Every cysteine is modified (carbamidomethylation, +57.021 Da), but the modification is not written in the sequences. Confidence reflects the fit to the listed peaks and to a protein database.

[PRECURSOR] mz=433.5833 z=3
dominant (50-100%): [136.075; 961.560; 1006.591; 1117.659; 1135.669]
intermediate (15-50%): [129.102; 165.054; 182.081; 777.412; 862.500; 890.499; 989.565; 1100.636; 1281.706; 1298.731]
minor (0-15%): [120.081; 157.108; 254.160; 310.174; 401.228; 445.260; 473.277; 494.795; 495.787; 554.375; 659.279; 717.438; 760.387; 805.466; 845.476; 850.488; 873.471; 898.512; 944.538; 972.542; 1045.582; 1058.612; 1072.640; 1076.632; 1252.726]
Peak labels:
ion	m/z
y1+	182.08
y2+	310.17
y7+	898.51
y8+	1045.58
b2+	254.16
b3+	401.23
b6+	777.41
b7+	890.50
b8+	989.57
b9+	1117.66
b6-NH3+	760.39
b7-NH3+	873.47
b8-NH3+	972.54
b9-NH3+	1100.64
a7+	862.50
p+	1298.73
Imm-F	120.08
Imm-Y	136.08
Best hit: RPFYGRLVKY 99%
Chemical formula: C63H95N17O13 | Precursor mass error: -1.1 ppm | Cleavages seen: 6 of 9 | Precursor neutral mass: 1297.728 Da

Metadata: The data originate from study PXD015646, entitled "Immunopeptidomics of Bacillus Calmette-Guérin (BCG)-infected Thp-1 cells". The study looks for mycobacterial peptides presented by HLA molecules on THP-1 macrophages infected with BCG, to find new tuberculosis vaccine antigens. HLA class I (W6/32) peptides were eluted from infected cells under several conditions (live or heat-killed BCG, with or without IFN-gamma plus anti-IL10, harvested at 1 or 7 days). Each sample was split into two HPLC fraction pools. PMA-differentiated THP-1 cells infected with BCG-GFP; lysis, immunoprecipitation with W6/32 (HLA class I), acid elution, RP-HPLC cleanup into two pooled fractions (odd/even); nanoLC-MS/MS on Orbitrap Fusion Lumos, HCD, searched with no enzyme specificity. Sample details: organism: Homo sapiens infected with Mycobacterium bovis BCG; strain: THP-1; material: macrophage-like cells (PMA-differentiated); treatment: infection with BCG-GFP; extract: HLA class I-bound peptides (W6/32 immunoprecipitation); fraction: pooled even HPLC fractions. Protease digestion: not performed. MS instrument: Orbitrap Fusion Lumos.